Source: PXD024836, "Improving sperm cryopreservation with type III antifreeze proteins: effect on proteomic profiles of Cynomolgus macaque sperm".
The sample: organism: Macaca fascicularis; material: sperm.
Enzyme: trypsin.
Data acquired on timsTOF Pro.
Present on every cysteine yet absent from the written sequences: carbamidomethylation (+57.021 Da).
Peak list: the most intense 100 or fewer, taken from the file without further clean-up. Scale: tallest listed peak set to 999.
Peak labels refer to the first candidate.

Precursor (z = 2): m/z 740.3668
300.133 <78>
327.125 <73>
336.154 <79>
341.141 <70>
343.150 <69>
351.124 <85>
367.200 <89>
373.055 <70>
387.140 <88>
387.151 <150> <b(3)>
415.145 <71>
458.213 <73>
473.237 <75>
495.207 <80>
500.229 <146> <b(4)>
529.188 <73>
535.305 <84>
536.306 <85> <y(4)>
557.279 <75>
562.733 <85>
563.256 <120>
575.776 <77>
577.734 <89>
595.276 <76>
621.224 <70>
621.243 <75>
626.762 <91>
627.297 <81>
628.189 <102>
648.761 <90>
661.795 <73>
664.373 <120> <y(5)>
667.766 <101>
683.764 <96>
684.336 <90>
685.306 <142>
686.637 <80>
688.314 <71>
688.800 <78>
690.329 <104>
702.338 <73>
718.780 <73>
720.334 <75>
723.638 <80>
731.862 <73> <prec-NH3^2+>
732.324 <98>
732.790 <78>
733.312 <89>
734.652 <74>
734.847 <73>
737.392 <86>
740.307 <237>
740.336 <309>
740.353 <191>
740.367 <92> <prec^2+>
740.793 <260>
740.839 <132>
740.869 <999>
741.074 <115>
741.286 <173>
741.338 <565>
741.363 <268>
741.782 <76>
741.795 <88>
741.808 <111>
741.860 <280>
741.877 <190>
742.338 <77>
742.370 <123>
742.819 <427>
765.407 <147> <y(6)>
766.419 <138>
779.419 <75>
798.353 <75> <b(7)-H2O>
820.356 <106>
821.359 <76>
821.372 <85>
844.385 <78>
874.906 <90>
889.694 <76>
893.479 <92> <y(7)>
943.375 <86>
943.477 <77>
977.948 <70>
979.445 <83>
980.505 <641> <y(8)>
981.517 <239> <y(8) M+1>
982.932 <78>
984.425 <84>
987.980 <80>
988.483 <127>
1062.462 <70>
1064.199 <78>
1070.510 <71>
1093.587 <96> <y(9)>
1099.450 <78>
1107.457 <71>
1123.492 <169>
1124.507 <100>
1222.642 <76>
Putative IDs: {"EEQLSQTQLFTR": 0.90}
Mods: none | Monoisotopic mass: 1478.7365 Da | Intensity explained: 16% | Cleavages seen: 6 of 11 | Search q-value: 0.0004 | Stretches of unproven order: E1-Q3, L9-R12